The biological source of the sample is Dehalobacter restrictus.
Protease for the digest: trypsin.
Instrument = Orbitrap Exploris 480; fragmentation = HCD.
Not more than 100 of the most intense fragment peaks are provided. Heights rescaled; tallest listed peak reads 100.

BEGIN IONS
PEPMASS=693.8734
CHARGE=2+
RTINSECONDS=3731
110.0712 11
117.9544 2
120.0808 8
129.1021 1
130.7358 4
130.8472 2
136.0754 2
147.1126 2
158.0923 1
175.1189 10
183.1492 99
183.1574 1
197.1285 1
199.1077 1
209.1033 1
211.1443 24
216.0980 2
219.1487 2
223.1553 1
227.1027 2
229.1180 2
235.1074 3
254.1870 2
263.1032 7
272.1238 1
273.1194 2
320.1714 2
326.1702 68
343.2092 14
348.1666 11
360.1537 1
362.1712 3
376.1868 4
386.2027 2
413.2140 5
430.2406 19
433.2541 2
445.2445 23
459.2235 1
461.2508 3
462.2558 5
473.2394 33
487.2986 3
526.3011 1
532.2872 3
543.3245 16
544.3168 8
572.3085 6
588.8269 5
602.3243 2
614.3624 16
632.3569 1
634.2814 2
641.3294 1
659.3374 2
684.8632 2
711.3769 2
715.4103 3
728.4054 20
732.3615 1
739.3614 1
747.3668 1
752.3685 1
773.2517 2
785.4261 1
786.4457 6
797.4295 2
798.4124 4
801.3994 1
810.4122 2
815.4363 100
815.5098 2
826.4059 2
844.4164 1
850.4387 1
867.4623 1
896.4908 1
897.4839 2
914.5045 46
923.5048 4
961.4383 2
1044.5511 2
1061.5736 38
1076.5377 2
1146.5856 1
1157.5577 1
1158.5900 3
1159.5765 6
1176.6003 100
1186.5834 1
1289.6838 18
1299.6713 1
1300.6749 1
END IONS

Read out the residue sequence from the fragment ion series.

The neutral mass is 1385.732 Da for the 2+ precursor at m/z 693.8734.

With water plus a proton (19.018) as the starting point, the y ladder from the C-terminus reads:
y1 175.1189: +156.1011 = R
y3 343.2092: +168.0903 = a gap that could be A + P
y4 430.2406: +87.0314 = S
y5 543.3245: +113.0839 = L/I
y6 614.3624: +71.0379 = A
y7 728.4054: +114.0430 = N
y8 815.4363: +87.0309 = S
y9 914.5045: +99.0682 = V
y10 1061.5736: +147.0691 = F
y11 1176.6003: +115.0267 = D
y12 1289.6838: +113.0835 = L/I
MH+ - last y ion: 97.06 = P

Stepping through the b ions from the N-terminus, beginning from a proton (1.007):
b2 211.1443: +210.1370 = a gap that could be L/I + P
b3 326.1702: +115.0259 = D
b4 473.2394: +147.0692 = F
b5 572.3085: +99.0691 = V
b6 659.3374: +87.0289 = S
b8 844.4164: +185.0790 = a gap that could be A + N, or G + Q

From these steps alone: PLDFVSNALS<168.0903>R. Read L as L or I.

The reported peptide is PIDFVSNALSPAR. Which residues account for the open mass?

PA weighs 168.090, for the gap of 168.0903.
Its calculated mass is 1385.730 Da, and the precursor gives 1385.732.

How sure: confident, 99%
Assignments: y1 (175.1189), y3 (343.2092), y4 (430.2406), y5 (543.3245), y6 (614.3624), y7 (728.4054), y8 (815.4363), y9 (914.5045), y10 (1061.5736), y11 (1176.6003), y12 (1289.6838), b2 (211.1443), b3 (326.1702), b4 (473.2394), b5 (572.3085), b6 (659.3374), b8 (844.4164), y1-NH3 (158.0923), y4-NH3 (413.2140), y5-NH3 (526.3011), y7-NH3 (711.3769), y8-H2O (797.4295), y8-NH3 (798.4124), y9-H2O (896.4908), y9-NH3 (897.4839), y11-H2O (1158.5900), y11-NH3 (1159.5765), b6-H2O (641.3294), b8-H2O (826.4059), a2 (183.1492), a4 (445.2445), a5 (544.3168), precursor-H2O^2 (684.8632), int(ID) (229.1180), int(DF-CO) (235.1074), int(DF) (263.1032), int(SNA) (273.1194), int(DFV) (362.1712), int(IDF) (376.1868), int(SNAL) (386.2027), imm. F (120.0808)